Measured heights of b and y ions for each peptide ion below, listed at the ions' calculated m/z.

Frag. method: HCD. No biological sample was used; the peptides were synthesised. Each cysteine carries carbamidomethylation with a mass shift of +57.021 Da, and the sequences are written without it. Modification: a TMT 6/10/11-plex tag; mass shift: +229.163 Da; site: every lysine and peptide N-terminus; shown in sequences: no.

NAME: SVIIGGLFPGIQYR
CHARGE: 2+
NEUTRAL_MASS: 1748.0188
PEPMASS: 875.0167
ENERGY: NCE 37
m/e,Abund,label
175.119,270,y1
317.202,689,b1
338.182,70,y2
416.271,999,b2
466.241,60,y3
529.355,959,b3
579.325,20,y4
636.346,30,y5
642.439,350,b4
699.460,140,b5
733.399,310,y6
756.482,310,b6
869.566,350,b7
880.468,130,y7
993.552,50,y8
1016.634,270,b8
1050.573,130,y9
1107.595,579,y10
1170.708,50,b10
1220.679,440,y11
1283.792,20,b11
1333.763,280,y12
1411.851,10,b12
1432.831,120,y13

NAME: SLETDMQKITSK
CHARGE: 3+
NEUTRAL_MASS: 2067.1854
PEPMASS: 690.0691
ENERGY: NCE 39
m/e,Abund,label
317.202,529,b1
376.276,539,y1
430.286,300,b2
463.308,430,y2
517.852,190,y5^2+
559.329,440,b3
564.355,739,y3
581.882,140,y6^2+
647.402,999,y7^2+
660.377,140,b4
677.440,480,y4
696.384,579,b8^2+
704.915,100,y8^2+
752.926,150,b9^2+
755.439,230,y9^2+
775.404,869,b5
803.450,120,b10^2+
819.960,110,y10^2+
846.966,40,b11^2+
876.503,150,y11^2+
906.444,130,b6
1034.503,120,b7
1034.697,40,y5

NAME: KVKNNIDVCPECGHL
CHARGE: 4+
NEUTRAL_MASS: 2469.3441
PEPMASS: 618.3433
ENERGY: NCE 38
m/e,Abund,label
132.102,30,y1
269.161,280,y2
294.218,50,b1^2+
326.182,80,y3
348.590,30,b3^3+
356.658,30,y6^2+
386.604,50,b4^3+
424.618,240,b5^3+
462.313,50,b6^3+
486.213,110,y4
500.655,999,b7^3+
522.381,10,b3^2+
533.678,160,b8^3+
579.402,20,b4^2+
587.022,190,b9^3+
615.255,30,y5
619.373,430,b10^3+
636.424,120,b5^2+
662.387,40,b11^3+
692.966,30,b6^2+
712.308,200,y6
714.306,40,y12^2+
734.737,20,b13^3+
750.479,410,b7^2+
800.013,130,b8^2+
872.339,30,y7
880.029,80,b9^2+
1086.434,20,y9

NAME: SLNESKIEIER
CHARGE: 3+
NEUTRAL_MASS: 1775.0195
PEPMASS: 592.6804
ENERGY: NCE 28
m/e,Abund,label
175.119,999,y1
417.246,250,y3
552.335,500,y7^2+
559.335,250,b6^2+
680.398,749,b8^2+
801.461,749,b10^2+